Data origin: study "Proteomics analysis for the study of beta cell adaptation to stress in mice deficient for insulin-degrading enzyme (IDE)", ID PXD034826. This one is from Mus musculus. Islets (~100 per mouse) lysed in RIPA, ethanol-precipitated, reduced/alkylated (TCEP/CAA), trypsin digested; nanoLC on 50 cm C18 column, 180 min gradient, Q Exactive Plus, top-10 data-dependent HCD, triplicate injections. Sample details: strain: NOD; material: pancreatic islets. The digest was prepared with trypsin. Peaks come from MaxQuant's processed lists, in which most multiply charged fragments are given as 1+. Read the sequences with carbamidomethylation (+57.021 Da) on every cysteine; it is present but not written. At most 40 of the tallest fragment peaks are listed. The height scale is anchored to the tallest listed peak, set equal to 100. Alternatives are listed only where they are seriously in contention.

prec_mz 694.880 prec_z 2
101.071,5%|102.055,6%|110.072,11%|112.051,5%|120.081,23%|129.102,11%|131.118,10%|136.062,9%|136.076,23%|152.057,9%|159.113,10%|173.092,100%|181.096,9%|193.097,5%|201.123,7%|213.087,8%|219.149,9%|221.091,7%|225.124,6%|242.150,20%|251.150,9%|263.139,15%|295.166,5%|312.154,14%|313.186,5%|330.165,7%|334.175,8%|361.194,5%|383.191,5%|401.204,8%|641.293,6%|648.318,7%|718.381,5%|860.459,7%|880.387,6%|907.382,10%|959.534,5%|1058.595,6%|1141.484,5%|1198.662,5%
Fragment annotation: 173.092 (y2), 242.150 (b2), 313.186 (b3), 860.459 (b8), 959.534 (b9), 1058.595 (b10), 225.124 (b2-NH3), 1198.662 (b12-H2O), 101.071 (imm. Q), 102.055 (imm. E), 110.072 (imm. H)
Best candidate: LQAEAPHIVVGTPG
ID confidence: 0.90
Alternative assignments: none
Mods: none; Theoretical neutral mass: 1387.7460 Da; Source protein: Eukaryotic initiation factor 4A-II (Eif4a2, P10630); Location: 148-161; Residues whose order the peaks leave open: L1-Q2, E4-I8, G11-T12, P13-G14